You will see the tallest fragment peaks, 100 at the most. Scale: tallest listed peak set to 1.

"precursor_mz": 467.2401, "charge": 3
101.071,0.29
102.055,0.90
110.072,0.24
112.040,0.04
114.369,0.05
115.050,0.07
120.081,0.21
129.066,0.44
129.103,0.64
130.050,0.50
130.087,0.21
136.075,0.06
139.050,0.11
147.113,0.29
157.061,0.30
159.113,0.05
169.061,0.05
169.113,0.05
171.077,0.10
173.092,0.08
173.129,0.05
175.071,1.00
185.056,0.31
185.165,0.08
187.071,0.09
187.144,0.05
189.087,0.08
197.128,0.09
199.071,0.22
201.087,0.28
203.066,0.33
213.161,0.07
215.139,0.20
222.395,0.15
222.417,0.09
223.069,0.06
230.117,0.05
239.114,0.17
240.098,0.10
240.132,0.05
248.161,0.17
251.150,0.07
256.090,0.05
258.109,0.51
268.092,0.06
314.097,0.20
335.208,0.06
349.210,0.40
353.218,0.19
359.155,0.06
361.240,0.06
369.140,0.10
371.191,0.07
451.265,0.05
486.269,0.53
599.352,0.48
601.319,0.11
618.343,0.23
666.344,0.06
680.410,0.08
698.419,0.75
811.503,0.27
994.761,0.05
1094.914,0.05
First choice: DSEGAEIVIHTTK
Assignment confidence: near certain, 99%
Modifications: none; Formula: C59H98N16O23; Precursor error: -0.4 ppm; Backbone bonds with an ion: 8 of 12; Precursor neutral mass: 1398.698 Da
Fragment assignments: 175.071 a2; 102.055 E immonium; 698.419 y6; 129.103 y1-H2O; 486.269 y4; 258.109 internal-EGA; 599.352 y5; 129.066 internal-GA; 349.210 y3; 203.066 b2; 185.056 b2-H2O; 101.071 internal-GA-CO; 147.113 y1; 201.087 internal-AE; 811.503 y7; 110.072 H immonium; 130.087 y1-NH3; 314.097 b3-H2O; 239.114 internal-HT; 248.161 y2; 240.098 internal-EGA-H2O; 187.071 internal-EG; 185.165 internal-IV-CO; 680.410 y6-H2O; 173.092 internal-AE-CO; 251.150 internal-IH; 213.161 internal-IV; 371.191 internal-GAEI; 451.265 internal-VIHT; 169.061 internal-EG-H2O

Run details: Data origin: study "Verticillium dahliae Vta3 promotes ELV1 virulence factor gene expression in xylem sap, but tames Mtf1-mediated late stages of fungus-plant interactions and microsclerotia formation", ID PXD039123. Organism: Verticillium dahliae JR2. Sample conditions: strain: JR2; material: mycelium; medium: potato dextrose medium; time: 5 days growth; extract: GFP-Trap pull-down eluate. enzyme=trypsin. Analysis was carried out on Q Exactive HF. Processing: isotope clusters collapsed and converted to charge 1; other peaks left as measured.